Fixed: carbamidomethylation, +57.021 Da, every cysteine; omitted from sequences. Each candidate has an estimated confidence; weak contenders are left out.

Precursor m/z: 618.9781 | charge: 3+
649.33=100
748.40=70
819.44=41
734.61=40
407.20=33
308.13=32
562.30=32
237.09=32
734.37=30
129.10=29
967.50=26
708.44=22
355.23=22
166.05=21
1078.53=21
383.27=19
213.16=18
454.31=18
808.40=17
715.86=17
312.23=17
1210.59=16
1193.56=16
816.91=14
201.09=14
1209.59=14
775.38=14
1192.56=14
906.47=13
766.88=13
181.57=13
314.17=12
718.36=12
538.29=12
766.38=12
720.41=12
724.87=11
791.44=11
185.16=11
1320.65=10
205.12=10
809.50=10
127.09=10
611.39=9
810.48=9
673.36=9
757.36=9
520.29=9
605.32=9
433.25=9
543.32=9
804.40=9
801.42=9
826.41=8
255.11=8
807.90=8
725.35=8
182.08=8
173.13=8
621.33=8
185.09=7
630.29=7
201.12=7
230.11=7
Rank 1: RYLSEVASGDNKQTTVS
Confidence in the match: very high, 99%
Calculated monoisotopic mass: 1853.9119 Da | Precursor mass error: +0.3 ppm | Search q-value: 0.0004 | Protein: 14-3-3 protein beta/alpha (YWHAB, P31946) | Organism: Homo sapiens | Observed mass: 1853.912 Da | Order not shown by the fragments: R1-L3, G9-D10, V16-S17
Fragment ions:
- y2, 205.12
- b3, 433.25
- b4, 520.29
- b5, 649.33
- b6, 748.40
- b7, 819.44
- b8, 906.47
- b10, 1078.53
- b11, 1192.56
- b12, 1320.65
- b13^2, 724.87
- b14^2, 775.38
- b7-H2O, 801.42
- b13-H2O^2, 715.86
- b14-H2O^2, 766.38
- b14-NH3^2, 766.88
- b15-H2O^2, 816.91
- a5, 621.33
- a6, 720.41
- a7, 791.44
- b11 iso1, 1193.56

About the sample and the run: Derived from Homo sapiens. Cleaved with chymotrypsin. Fragmentation: HCD; instrument: Orbitrap Eclipse.